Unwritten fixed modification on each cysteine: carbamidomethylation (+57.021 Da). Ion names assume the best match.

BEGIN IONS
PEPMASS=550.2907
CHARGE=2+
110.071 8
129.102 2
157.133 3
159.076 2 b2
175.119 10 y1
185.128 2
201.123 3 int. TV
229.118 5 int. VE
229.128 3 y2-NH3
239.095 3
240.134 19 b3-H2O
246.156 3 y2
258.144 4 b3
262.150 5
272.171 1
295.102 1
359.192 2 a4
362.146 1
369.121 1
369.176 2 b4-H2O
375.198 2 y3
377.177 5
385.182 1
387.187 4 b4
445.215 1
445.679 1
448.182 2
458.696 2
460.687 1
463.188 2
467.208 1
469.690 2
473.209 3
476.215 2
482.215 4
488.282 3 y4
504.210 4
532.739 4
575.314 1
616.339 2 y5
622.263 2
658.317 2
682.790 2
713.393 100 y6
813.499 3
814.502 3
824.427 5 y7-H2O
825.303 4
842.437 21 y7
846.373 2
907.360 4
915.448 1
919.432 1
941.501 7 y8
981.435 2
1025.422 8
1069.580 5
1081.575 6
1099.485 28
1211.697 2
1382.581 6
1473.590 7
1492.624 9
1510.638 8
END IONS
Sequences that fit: {"GTVEPQLEAR": "99%"}
Mods: none
Calculated mass: 1098.5669 Da
Intensity explained: 54%
Cleavages seen: 8 of 9
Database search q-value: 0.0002
Protein match: Filamin-A (FLNA, P21333)
Taxon: Homo sapiens
Stretches of unproven order: G1-T2

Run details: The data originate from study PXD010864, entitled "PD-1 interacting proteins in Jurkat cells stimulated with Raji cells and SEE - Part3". Organism(s): Homo sapiens. Recorded for this sample: strain: Jurkat T cells with Raji B cells; material: cell lysate; extract: Strep-Tactin affinity purification of PD-1 complexes. Enzyme used for proteolysis: trypsin. Run on Orbitrap Fusion Lumos. The peak lists were processed by MaxQuant, which moves fragments of known charge to their 1+ m/z.